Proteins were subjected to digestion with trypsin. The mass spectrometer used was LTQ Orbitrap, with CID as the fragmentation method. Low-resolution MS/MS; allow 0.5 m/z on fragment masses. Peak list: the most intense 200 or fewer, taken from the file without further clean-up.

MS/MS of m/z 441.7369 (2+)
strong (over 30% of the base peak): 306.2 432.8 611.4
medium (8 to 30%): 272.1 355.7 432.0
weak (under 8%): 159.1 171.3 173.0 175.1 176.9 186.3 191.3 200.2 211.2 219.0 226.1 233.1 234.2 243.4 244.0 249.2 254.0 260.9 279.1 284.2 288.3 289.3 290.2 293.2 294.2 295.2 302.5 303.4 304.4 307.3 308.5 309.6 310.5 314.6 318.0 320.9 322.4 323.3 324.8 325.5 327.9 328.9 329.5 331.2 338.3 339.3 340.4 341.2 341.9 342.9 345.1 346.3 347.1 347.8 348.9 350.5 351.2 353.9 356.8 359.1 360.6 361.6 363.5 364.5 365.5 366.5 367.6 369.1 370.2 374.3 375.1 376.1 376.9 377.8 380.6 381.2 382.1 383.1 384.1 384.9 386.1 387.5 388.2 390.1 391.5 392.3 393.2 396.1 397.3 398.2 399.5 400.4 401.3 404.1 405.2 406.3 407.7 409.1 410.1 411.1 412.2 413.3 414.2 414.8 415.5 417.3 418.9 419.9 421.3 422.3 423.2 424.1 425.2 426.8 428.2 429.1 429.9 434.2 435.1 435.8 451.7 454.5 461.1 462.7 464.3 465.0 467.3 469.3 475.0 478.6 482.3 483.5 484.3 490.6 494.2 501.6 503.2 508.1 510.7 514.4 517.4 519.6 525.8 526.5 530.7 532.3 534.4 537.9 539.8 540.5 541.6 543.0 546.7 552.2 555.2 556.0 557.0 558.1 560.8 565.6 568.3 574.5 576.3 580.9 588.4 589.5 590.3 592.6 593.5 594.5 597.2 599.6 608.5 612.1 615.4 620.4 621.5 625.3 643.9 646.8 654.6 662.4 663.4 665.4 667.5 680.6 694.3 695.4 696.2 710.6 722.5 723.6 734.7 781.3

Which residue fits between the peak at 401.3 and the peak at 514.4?
The gap comes to 113.1. The residue that fits is leucine or isoleucine (L/I), residue mass 113.1.

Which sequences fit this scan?
GDVPIEPR
Posterior probability: 0.98

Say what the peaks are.
272.1 y2 or b3, 306.2 y5(2+), 355.7 y6(2+), 401.3 y3, 432.8 precursor-H2O(2+), 514.4 y4, 611.4 y5

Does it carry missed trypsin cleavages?
Zero missed sites.

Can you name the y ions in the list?
y3, y4, y5 and y6.

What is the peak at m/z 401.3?
m/z 401.3 is y3: the last 3 residues (EPR), charge 1+.